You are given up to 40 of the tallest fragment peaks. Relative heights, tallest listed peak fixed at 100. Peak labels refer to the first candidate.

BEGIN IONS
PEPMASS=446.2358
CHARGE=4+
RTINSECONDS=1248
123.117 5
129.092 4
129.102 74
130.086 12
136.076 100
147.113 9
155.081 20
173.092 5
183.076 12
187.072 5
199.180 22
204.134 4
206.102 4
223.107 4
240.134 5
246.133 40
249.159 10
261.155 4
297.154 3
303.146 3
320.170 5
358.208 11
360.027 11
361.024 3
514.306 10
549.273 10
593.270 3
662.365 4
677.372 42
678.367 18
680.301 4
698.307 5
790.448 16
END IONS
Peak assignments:
ion	m/z
y1	147.113
y2	204.134
y3	261.155
y4	358.208
y5	514.306
y6	677.372
y7	790.448
y1-H2O	129.102
y1-NH3	130.086
b2-H2O	183.076
b7-H2O	698.307
a2	173.092
int. PG	155.081
int. GE	187.072
int. YR	320.170
Y immonium	136.076
Peptide: EAGEKNSYIIYRPGGK - 90%
Mods: none | Error: +1.8 ppm | From protein: Venom protein (A0A646QDU8) | Location: 89-104 | Measured neutral mass: 1780.914 Da | Order not shown by the fragments: E1-I9

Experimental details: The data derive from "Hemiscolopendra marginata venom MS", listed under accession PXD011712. This one is from Hemiscolopendra marginata. Whole venom (5 ug) trypsin-digested (ProteoExtract kit), spiked with three E. coli standard proteins; nanoLC (Acclaim PepMap C18, 60 min gradient) on Q Exactive HF, data-dependent top-20 HCD, label-free. Recorded for this sample: material: whole venom; treatment: spiked with E. coli protein standards. Protease used: trypsin.